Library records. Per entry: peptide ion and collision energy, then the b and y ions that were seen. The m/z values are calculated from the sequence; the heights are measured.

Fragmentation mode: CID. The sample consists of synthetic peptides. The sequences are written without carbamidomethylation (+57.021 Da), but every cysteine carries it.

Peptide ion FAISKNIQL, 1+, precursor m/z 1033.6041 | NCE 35
332.197	2	b(3)
373.245	1	y(3)
419.229	6	b(4)
487.287	1	y(4)
547.324	11	b(5)
615.382	11	y(5)
661.367	27	b(6)
702.414	26	y(6)
774.451	100	b(7)
815.499	12	y(7)
886.536	2	y(8)
902.509	64	b(8)

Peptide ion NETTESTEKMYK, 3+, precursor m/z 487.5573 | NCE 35
147.113	1	y(1)
221.112	1	y(3)^2
244.093	20	b(2)
285.159	1	y(4)^2
310.176	1	y(2)
345.140	2	b(3)
349.681	1	y(5)^2
400.205	2	y(6)^2
441.217	9	y(3)
443.721	12	y(7)^2
446.188	3	b(4)
508.242	5	y(8)^2
558.766	29	y(9)^2
575.231	1	b(5)
576.248	9	b(10)^2
609.290	100	y(10)^2
657.780	4	b(11)^2
673.811	14	y(11)^2
698.354	1	y(5)
763.310	1	b(7)
799.402	1	y(6)
886.434	1	y(7)
892.353	1	b(8)
1015.477	1	y(8)
1020.448	1	b(9)
1151.489	1	b(10)

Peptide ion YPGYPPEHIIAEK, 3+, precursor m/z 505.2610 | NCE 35
147.113	1	y(1)
261.123	6	b(2)
276.155	1	y(2)
287.184	1	y(5)^2
318.145	6	b(3)
347.193	2	y(3)
355.713	6	y(6)^2
420.235	1	y(7)^2
460.277	7	y(4)
468.761	4	y(8)^2
471.211	10	b(8)^2
481.208	11	b(4)
517.287	100	y(9)^2
527.753	4	b(9)^2
573.361	7	y(5)
578.261	1	b(5)
584.295	1	b(10)^2
598.819	7	y(10)^2
619.814	2	b(11)^2
627.330	56	y(11)^2
675.856	58	y(12)^2
684.335	5	b(12)^2
710.420	2	y(6)
804.356	3	b(7)
839.462	1	y(7)
936.515	4	y(8)
941.415	1	b(8)
1033.568	4	y(9)
1054.499	1	b(9)
1167.583	1	b(10)
1196.631	1	y(10)
1238.620	1	b(11)
1253.652	1	y(11)

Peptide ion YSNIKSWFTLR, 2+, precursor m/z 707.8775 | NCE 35
251.103	3	b(2)
288.203	2	y(2)
347.182	7	b(6)^2
361.703	1	y(5)^2
365.146	17	b(3)
389.251	7	y(3)
405.219	1	y(6)^2
440.222	1	b(7)^2
469.266	5	y(7)^2
478.230	15	b(4)
525.808	2	y(8)^2
536.319	15	y(4)
564.280	1	b(9)^2
582.830	22	y(9)^2
606.325	3	b(5)
620.822	1	b(10)^2
626.346	19	y(10)^2
693.357	9	b(6)
722.398	24	y(5)
809.430	100	y(6)
879.436	4	b(7)
937.525	78	y(7)
1026.504	3	b(8)
1050.609	11	y(8)
1127.552	2	b(9)
1164.652	3	y(9)
1240.636	4	b(10)
1251.684	1	y(10)

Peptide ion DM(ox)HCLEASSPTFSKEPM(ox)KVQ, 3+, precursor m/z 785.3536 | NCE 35
246.145	5	y(2)
261.141	1	y(4)^2
263.070	2	b(2)
337.125	2	b(5)^2
374.189	7	y(6)^2
374.240	7	y(3)
400.129	9	b(3)
437.165	3	b(7)^2
438.236	4	y(7)^2
480.681	2	b(8)^2
481.752	5	y(8)^2
521.275	3	y(4)
524.197	3	b(9)^2
555.287	11	y(9)^2
560.159	15	b(4)
572.724	9	b(10)^2
605.810	5	y(10)^2
618.328	43	y(5)
623.247	7	b(11)^2
654.337	32	y(11)^2
673.243	14	b(5)
696.782	4	b(12)^2
740.298	8	b(13)^2
741.369	42	y(13)^2
747.371	100	y(6)
776.887	16	y(14)^2
802.286	16	b(6)
804.345	9	b(14)^2
841.409	32	y(15)^2
868.866	39	b(15)^2
873.323	20	b(7)
875.466	13	y(7)
917.393	3	b(16)^2
960.355	17	b(8)
962.498	17	y(8)
977.966	57	y(17)^2
990.910	4	b(17)^2
1046.495	41	y(18)^2
1047.387	45	b(9)
1054.958	23	b(18)^2
1104.492	19	b(19)^2
1109.566	6	y(9)
1120.013	1	y(19)^2
1144.440	2	b(10)
1210.614	4	y(10)
1245.487	3	b(11)
1307.666	5	y(11)
1392.556	3	b(12)
1394.698	2	y(12)
1479.588	2	b(13)
1481.730	1	y(13)
1552.768	1	y(14)
1607.683	1	b(14)
1736.725	1	b(15)

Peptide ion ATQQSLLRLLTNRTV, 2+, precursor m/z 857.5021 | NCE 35
301.151	2	b(3)
375.235	8	y(3)
429.209	4	b(4)
489.278	13	y(4)
506.301	1	b(9)^2
516.241	4	b(5)
543.343	3	y(9)^2
590.326	33	y(5)
599.885	8	y(10)^2
613.367	2	b(11)^2
629.325	6	b(6)
643.401	14	y(11)^2
670.388	6	b(12)^2
703.410	38	y(6)
707.430	9	y(12)^2
742.409	11	b(7)
748.439	100	b(13)^2
771.460	11	y(13)^2
798.963	39	b(14)^2
816.494	48	y(7)
898.510	28	b(8)
972.595	2	y(8)
1011.595	22	b(9)
1085.679	2	y(9)
1124.679	63	b(10)
1198.763	2	y(10)
1225.726	21	b(11)
1285.795	1	y(11)
1339.769	16	b(12)
1413.854	1	y(12)
1495.870	1	b(13)
1541.912	1	y(13)

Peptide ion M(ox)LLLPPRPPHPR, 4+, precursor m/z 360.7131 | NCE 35
136.589	1	y(2)^2
137.082	1	y(3)^3
169.433	4	y(4)^3
175.119	6	y(1)
205.119	1	y(3)^2
253.645	1	y(4)^2
253.817	1	y(6)^3
261.127	9	b(2)
272.172	22	y(2)
286.168	2	y(7)^3
302.172	1	y(5)^2
318.519	96	y(8)^3
356.214	1	y(9)^3
374.211	7	b(3)
390.227	25	b(10)^3
393.908	6	y(10)^3
422.578	2	b(11)^3
428.749	59	y(7)^2
431.603	4	y(11)^3
467.781	2	b(8)^2
477.275	100	y(8)^2
487.295	5	b(4)
506.283	1	y(4)
516.307	3	b(9)^2
533.817	9	y(9)^2
584.348	1	b(5)
584.837	1	b(10)^2
590.359	1	y(10)^2
603.336	1	y(5)
837.502	1	b(7)

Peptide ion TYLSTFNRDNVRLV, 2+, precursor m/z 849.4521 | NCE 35
265.118	5	b(2)
378.202	3	b(3)
387.271	4	y(3)
436.259	1	y(7)^2
465.234	1	b(4)
486.340	7	y(4)
492.251	1	b(8)^2
493.281	2	y(8)^2
566.282	1	b(5)
566.815	4	y(9)^2
600.383	66	y(5)
606.786	1	b(10)^2
617.339	11	y(10)^2
656.320	2	b(11)^2
660.855	4	y(11)^2
713.350	7	b(6)
715.410	16	y(6)
717.397	8	y(12)^2
734.371	63	b(12)^2
790.913	19	b(13)^2
798.928	7	y(13)^2
827.393	100	b(7)
871.511	1	y(7)
983.495	6	b(8)
985.554	1	y(8)
1098.521	75	b(9)
1132.622	1	y(9)
1212.564	6	b(10)
1233.670	1	y(10)
1311.633	7	b(11)
1320.702	1	y(11)
1433.786	1	y(12)
1580.818	1	b(13)